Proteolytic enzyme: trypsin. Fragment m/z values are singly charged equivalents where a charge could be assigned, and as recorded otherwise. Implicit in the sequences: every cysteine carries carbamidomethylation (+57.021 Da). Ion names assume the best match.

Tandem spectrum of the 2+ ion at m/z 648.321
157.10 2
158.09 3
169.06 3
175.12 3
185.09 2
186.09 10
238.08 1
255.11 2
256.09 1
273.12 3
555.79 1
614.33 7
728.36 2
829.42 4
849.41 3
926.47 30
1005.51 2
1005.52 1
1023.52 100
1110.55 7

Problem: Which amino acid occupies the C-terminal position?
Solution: Arginine (R)

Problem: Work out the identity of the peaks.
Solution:
175.12 → y1
614.33 → y5
728.36 → y6
829.42 → y7
926.47 → y8
1023.52 → y9
1110.55 → y10
555.79 → y10²⁺
186.09 → b2
273.12 → b3
1005.52 → y9-H2O
169.06 → b2-NH3
255.11 → b3-H2O
256.09 → b3-NH3
158.09 → a2
157.10 → internal SP-CO
185.09 → internal SP

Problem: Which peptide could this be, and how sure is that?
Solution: NASPPTNPNIDR [very high, 99%]

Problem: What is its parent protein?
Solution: Unconventional myosin-Va isoform X1 (LOC113499869, A0A7E5W6V9, Trichoplusia ni), residues 1188 to 1199.